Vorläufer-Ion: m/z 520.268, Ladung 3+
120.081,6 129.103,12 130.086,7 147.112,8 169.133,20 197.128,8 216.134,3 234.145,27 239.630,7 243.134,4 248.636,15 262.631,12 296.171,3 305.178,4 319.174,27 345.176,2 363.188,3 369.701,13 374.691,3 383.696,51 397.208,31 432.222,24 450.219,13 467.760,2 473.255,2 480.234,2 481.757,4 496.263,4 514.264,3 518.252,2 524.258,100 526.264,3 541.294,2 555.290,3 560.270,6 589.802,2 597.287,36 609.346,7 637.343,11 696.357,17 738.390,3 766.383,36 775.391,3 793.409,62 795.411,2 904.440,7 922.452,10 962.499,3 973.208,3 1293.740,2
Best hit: ERTHIEPVFSESK, 99%
Mods: none | Molecular formula: C68H107N19O23 | Calculated mass: 1557.7787 Da | Share of listed intensity explained: 90% | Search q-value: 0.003 | Stretches of unproven order: E1-H4
Fragment ions: 120.081 [imm(F)]; 129.103 [y1-H2O]; 130.086 [y1-NH3]; 147.112 [y1]; 169.133 [internal-PV-CO]; 197.128 [internal-PV]; 216.134 [y2-H2O]; 234.145 [y2]; 243.134 [internal-IE]; 262.631 [b4²⁺]; 319.174 [b5²⁺]; 345.176 [y3-H2O]; 363.188 [y3]; 374.691 [b6-H2O²⁺]; 383.696 [b6²⁺]; 397.208 [y7²⁺]; 432.222 [b7²⁺]; 450.219 [y4]; 481.757 [b8²⁺]; 496.263 [a4]; 514.264 [parent-H2O³⁺]; 524.258 [b4]; 555.290 [b9²⁺]; 560.270 [internal-PVFSE]; 589.802 [b10-H2O²⁺]; 597.287 [y5]; 609.346 [a5]; 637.343 [b5]; 696.357 [y6]; 738.390 [a6]; 766.383 [b6]; 775.391 [y7-H2O]; 793.409 [y7]; 904.440 [y8-H2O]; 922.452 [y8]; 962.499 [b8]

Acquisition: The sample under study is from Xenopus laevis. Protease: trypsin. Spectra from Q Exactive.